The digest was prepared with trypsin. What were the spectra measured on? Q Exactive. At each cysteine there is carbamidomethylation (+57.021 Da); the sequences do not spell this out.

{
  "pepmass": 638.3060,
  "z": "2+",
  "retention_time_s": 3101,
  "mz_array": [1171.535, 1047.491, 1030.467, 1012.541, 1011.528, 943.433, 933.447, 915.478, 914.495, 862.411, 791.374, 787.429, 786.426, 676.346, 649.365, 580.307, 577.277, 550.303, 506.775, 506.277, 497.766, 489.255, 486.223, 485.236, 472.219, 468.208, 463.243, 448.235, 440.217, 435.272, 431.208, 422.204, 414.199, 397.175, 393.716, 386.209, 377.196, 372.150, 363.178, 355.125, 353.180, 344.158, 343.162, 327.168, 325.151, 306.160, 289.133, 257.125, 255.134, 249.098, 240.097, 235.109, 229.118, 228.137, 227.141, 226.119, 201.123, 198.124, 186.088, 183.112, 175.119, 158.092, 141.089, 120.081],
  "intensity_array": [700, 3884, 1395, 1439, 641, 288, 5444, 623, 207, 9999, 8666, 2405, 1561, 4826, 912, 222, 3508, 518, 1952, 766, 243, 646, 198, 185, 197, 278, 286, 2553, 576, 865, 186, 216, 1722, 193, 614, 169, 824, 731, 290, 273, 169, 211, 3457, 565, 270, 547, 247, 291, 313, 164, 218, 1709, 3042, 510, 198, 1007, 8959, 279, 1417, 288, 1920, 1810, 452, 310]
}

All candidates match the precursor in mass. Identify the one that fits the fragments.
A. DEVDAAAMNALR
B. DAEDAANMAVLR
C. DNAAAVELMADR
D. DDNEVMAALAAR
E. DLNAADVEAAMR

The answer is E, DLNAADVEAAMR.

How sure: 99%
Interpreted peaks: [(158.092, "y1-NH3"), (175.119, "y1"), (186.088, "internal NA"), (201.123, "a2"), (228.137, "internal LN"), (229.118, "b2"), (257.125, "internal NAA"), (289.133, "y2-NH3"), (306.160, "y2"), (325.151, "b3-H2O"), (343.162, "b3"), (372.150, "internal NAAD"), (377.196, "y3"), (397.175, "b4-NH3"), (414.199, "b4"), (431.208, "y4-NH3"), (448.235, "y4"), (468.208, "b5-NH3"), (485.236, "b5"), (577.277, "y5"), (676.346, "y6"), (791.374, "y7"), (862.411, "y8"), (933.447, "y9"), (1030.467, "y10-NH3"), (1047.491, "y10")]
Likely co-fragmented peptide: DFPQHVDFLR, 2+, precursor 637.32. Ions: y3 435.272, y4 550.303, y5 649.365, y6 786.426